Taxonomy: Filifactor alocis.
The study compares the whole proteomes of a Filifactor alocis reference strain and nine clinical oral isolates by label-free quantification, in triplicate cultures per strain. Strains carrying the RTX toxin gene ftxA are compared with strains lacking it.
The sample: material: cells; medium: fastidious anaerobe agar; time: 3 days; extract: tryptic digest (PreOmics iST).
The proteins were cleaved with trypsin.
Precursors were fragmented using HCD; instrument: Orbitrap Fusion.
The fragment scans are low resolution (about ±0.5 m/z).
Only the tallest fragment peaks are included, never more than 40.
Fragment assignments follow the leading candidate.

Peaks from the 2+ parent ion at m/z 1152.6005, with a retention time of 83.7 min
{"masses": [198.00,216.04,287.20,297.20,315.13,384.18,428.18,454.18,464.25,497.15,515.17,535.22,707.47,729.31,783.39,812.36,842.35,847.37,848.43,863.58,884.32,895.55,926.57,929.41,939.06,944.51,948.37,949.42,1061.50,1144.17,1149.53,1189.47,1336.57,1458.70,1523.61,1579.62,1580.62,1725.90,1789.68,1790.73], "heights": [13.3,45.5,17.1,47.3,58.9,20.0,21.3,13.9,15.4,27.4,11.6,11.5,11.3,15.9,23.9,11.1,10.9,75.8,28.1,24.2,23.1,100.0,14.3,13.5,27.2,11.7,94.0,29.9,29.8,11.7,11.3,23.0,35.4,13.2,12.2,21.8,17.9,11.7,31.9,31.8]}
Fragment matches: y4 = 464.25; y5 +A = 535.22; y8 +PSQ = 847.37; y9 +T = 948.37; y10 +I = 1061.50; y11 +Q = 1189.47; y12 +F = 1336.57; y15 +GGE = 1579.62; y17 +PL = 1789.68; y17^2 = 895.55; y18^2 +S = 939.06; b2 +NT = 216.04; b3 +V = 315.13; b4 +L = 428.18; b5 +S = 515.17; b2-H2O = 198.00; b3-H2O = 297.20; b5-H2O = 497.15; b7-H2O = 707.47; a3 = 287.20; y8+i = 848.43; y9+i = 949.42; y15+i = 1580.62; y17+i = 1790.73
First choice: NTVLSPLGGEFQITPSQAM(ox)VAK
Est. probability: 99%
Formula: C101H166N26O33S | Precursor error: +1.4 ppm | Explained intensity: 77% | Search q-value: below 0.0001 | Organism: Filifactor alocis | Neutral mass: 2303.186 Da